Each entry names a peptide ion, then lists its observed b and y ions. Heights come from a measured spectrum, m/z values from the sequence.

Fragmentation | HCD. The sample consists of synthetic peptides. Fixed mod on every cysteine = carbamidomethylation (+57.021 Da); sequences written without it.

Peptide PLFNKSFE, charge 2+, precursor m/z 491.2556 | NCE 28
pk 148.060 26 y1
pk 211.144 65 b2
pk 295.129 13 y2
pk 358.213 8 b3
pk 382.161 2 y3
pk 386.187 1 y6²⁺
pk 417.729 15 b7²⁺
pk 442.729 3 y7²⁺
pk 472.255 6 b4
pk 510.256 7 y4
pk 600.350 7 b5
pk 624.299 21 y5
pk 687.382 7 b6
pk 771.367 100 y6
pk 834.451 7 b7
pk 884.451 31 y7

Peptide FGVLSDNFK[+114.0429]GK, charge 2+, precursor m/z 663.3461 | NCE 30
pk 147.113 4 y1
pk 204.134 10 y2
pk 205.097 38 b2
pk 304.166 55 b3
pk 417.250 5 b4
pk 446.272 15 y3
pk 455.225 2 y7²⁺
pk 511.767 8 y8²⁺
pk 561.301 2 y9²⁺
pk 589.812 2 y10²⁺
pk 593.341 8 y4
pk 707.383 15 y5
pk 733.352 1 b7
pk 822.410 25 y6
pk 880.420 2 b8
pk 909.442 100 y7
pk 1022.527 62 y8
pk 1121.595 5 y9
pk 1122.558 3 b9
pk 1178.616 7 y10

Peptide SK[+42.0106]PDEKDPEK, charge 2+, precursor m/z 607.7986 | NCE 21
pk 147.113 3 y1
pk 258.145 75 b2
pk 373.208 53 y3
pk 470.225 3 b4
pk 479.230 20 y8²⁺
pk 488.235 3 y4
pk 564.283 2 y9²⁺
pk 616.330 4 y5
pk 727.362 2 b6
pk 745.373 4 y6
pk 842.389 42 b7
pk 860.400 2 y7
pk 939.442 2 b8
pk 957.452 100 y8
pk 1068.484 3 b9

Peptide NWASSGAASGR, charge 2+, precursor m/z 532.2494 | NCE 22
pk 232.140 2 y2
pk 301.130 67 b2
pk 319.172 5 y3
pk 372.167 31 b3
pk 390.210 7 y4
pk 459.199 9 b4
pk 461.247 4 y5
pk 475.228 9 y10²⁺
pk 518.268 15 y6
pk 546.231 1 b5
pk 605.300 21 y7
pk 674.289 2 b7
pk 692.332 61 y8
pk 763.369 100 y9

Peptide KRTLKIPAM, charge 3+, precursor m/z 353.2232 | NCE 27
pk 150.058 100 y1
pk 221.095 8 y2
pk 280.167 1 y5²⁺
pk 314.219 5 b5²⁺
pk 318.148 7 y3
pk 370.761 21 b6²⁺
pk 386.251 3 b3
pk 419.287 12 b7²⁺
pk 431.232 2 y4
pk 454.806 56 b8²⁺
pk 465.284 2 y8²⁺
pk 499.335 8 b4
pk 627.430 13 b5
pk 740.514 19 b6

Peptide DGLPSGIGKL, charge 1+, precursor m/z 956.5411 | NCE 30
pk 260.197 7 y2
pk 286.140 6 b3
pk 317.218 20 y3
pk 383.193 4 b4
pk 430.302 8 y4
pk 470.225 7 b5
pk 487.324 18 y5
pk 527.246 19 b6
pk 574.356 7 y6
pk 640.330 19 b7
pk 671.409 100 y7
pk 697.352 4 b8
pk 784.493 6 y8
pk 825.446 4 b9
pk 841.514 18 y9

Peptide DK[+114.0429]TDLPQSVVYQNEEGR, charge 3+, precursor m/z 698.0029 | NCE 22
pk 232.140 6 y2
pk 358.172 7 b2
pk 361.183 6 y3
pk 366.667 3 y6²⁺
pk 448.199 20 y7²⁺
pk 456.725 7 b7²⁺
pk 459.220 2 b3
pk 490.226 8 y4
pk 497.733 12 y8²⁺
pk 500.241 18 b8²⁺
pk 547.267 3 y9²⁺
pk 549.775 18 b9²⁺
pk 590.783 4 y10²⁺
pk 599.309 22 b10²⁺
pk 604.269 29 y5
pk 680.841 4 b11²⁺
pk 687.331 40 b5
pk 703.339 28 y12²⁺
pk 732.327 35 y6
pk 744.870 3 b12²⁺
pk 784.384 5 b6
pk 895.390 100 y7
pk 912.442 7 b7
pk 994.459 66 y8
pk 999.474 15 b8
pk 1093.527 5 y9
pk 1098.543 28 b9
pk 1180.559 12 y10
pk 1197.611 19 b10
pk 1360.674 3 b11

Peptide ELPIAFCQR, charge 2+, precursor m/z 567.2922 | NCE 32
pk 175.119 6 y1
pk 243.134 8 b2
pk 303.178 2 y2
pk 340.187 3 b3
pk 397.703 1 y6²⁺
pk 446.229 56 y7²⁺
pk 463.208 11 y3
pk 610.277 29 y4
pk 681.314 100 y5
pk 794.398 24 y6
pk 891.451 40 y7

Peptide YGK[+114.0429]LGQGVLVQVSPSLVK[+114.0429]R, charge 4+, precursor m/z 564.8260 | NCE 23
pk 175.119 5 y1
pk 221.092 2 b2
pk 258.666 4 y3²⁺
pk 315.208 3 y4²⁺
pk 317.171 1 b5²⁺
pk 376.556 2 y9³⁺
pk 381.201 13 b6²⁺
pk 407.251 96 y6²⁺
pk 409.579 10 y10³⁺
pk 409.711 7 b7²⁺
pk 417.257 13 y2
pk 447.273 14 y11³⁺
pk 450.767 31 y7²⁺
pk 459.246 25 b8²⁺
pk 463.230 6 b3
pk 480.296 5 y12³⁺
pk 499.303 3 y13³⁺
pk 500.301 13 y8²⁺
pk 515.788 26 b9²⁺
pk 516.325 19 y3
pk 541.990 2 y14³⁺
pk 565.322 94 b10²⁺
pk 576.314 13 b4
pk 598.691 2 y16³⁺
pk 613.864 54 y10²⁺
pk 629.351 39 b11²⁺
pk 633.336 7 b5
pk 670.406 74 y11²⁺
pk 678.885 19 b12²⁺
pk 698.411 5 y18³⁺
pk 716.441 12 y5
pk 719.941 7 y12²⁺
pk 722.401 13 b13²⁺
pk 748.451 27 y13²⁺
pk 761.394 16 b6
pk 813.494 100 y6
pk 818.416 18 b7
pk 870.986 2 b16²⁺
pk 900.526 37 y7
pk 917.484 26 b8
pk 999.595 14 y8
pk 1030.568 11 b9
pk 1127.653 3 y9
pk 1129.636 5 b10
pk 1257.695 1 b11

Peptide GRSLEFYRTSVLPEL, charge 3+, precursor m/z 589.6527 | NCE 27
pk 132.102 10 y1
pk 261.145 2 y2
pk 358.197 26 y3
pk 471.281 1 y4
pk 599.304 2 b10²⁺
pk 648.838 18 b11²⁺
pk 705.380 100 b12²⁺
pk 818.428 34 b14²⁺

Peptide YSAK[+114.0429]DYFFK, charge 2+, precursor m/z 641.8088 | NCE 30
pk 147.113 57 y1
pk 251.103 40 b2
pk 294.181 65 y2
pk 441.250 35 y3
pk 481.243 17 y6²⁺
pk 516.761 57 y7²⁺
pk 560.277 46 y8²⁺
pk 564.278 10 b4
pk 604.313 52 y4
pk 679.305 13 b5
pk 719.340 73 y5
pk 842.368 10 b6
pk 961.478 67 y6
pk 989.436 17 b7
pk 1032.515 100 y7
pk 1119.547 88 y8
pk 1136.505 8 b8

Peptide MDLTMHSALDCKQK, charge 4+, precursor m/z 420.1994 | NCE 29
pk 147.113 65 y1
pk 247.075 34 b2
pk 275.171 21 y2
pk 282.152 96 y4²⁺
pk 339.666 6 y5²⁺
pk 362.850 5 y9³⁺
pk 396.208 6 y6²⁺
pk 431.726 4 y7²⁺
pk 440.213 18 y11³⁺
pk 475.242 20 y8²⁺
pk 516.250 6 y13³⁺
pk 543.772 100 y9²⁺
pk 563.297 45 y4
pk 609.292 32 y10²⁺
pk 659.816 92 y11²⁺
pk 678.324 46 y5
pk 716.358 6 y12²⁺
pk 791.408 15 y6
pk 862.445 25 y7
pk 949.477 48 y8
pk 1086.536 12 y9

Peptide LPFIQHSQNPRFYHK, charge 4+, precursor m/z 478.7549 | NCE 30
pk 147.113 40 y1
pk 211.144 14 b2
pk 284.172 11 y2
pk 358.213 21 b3
pk 424.232 3 y6²⁺
pk 438.555 9 y10³⁺
pk 447.235 3 y3
pk 518.936 15 y12³⁺
pk 545.283 11 y8²⁺
pk 567.958 71 y13³⁺
pk 588.799 53 y9²⁺
pk 589.302 41 b14³⁺
pk 594.303 68 y4
pk 600.309 100 y14³⁺
pk 657.329 88 y10²⁺
pk 721.358 35 y11²⁺
pk 777.900 46 y12²⁺
pk 847.457 4 y6
pk 851.434 25 y13²⁺
pk 961.500 4 y7
pk 1176.591 11 y9